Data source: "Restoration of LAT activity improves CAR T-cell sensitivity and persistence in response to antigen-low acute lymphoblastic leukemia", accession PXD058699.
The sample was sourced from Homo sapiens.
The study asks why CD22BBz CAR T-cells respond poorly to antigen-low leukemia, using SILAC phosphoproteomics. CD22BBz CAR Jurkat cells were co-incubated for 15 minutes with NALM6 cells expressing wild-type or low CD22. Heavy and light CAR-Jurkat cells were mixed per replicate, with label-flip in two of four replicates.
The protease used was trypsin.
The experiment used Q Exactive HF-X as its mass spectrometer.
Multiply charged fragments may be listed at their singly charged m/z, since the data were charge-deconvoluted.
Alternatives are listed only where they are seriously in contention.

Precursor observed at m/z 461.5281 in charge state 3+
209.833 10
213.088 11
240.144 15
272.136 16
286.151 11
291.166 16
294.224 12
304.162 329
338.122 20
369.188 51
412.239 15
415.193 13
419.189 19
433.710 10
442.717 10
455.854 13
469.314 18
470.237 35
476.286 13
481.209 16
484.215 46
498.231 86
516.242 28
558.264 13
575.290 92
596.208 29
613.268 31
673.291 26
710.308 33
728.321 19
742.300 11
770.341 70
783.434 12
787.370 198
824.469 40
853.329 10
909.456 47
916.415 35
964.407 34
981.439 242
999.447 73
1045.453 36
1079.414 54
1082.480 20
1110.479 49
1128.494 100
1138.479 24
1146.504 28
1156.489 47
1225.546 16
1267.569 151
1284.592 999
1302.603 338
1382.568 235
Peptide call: RT(+79.97)EEPDRDER
Chance of being right: 0.99
Could also be: none
Elemental formula: C50H84N19O25P | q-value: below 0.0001 | Protein match: Luc7-like protein 3 (LUC7L3, O95232) | Position in protein: 237-246 | Protein's organism: Homo sapiens | Order taken from the database: R1-T2, P5-D6, E9-R10
Fragment matches: b2-H3PO4 (240.144); y2-H2O (286.151); y2 (304.162); b2 (338.122); b3-H3PO4 (369.188); y3 (419.189); b7-H3PO4²⁺ (433.710); prec-NH3³⁺ (455.854); internal PDRD (484.215); b4-H3PO4 (498.231); y4-NH3 (558.264); y4 (575.290); b4 (596.208); y5-NH3 (673.291); b6-H3PO4 (710.308); y6-NH3 (770.341); y6 (787.370); y7 (916.415); b8-H3PO4 (981.439); y8 (1045.453); b8 (1079.414); b9-H3PO4 (1110.479); y9-H3PO4 (1128.494); prec (1382.568)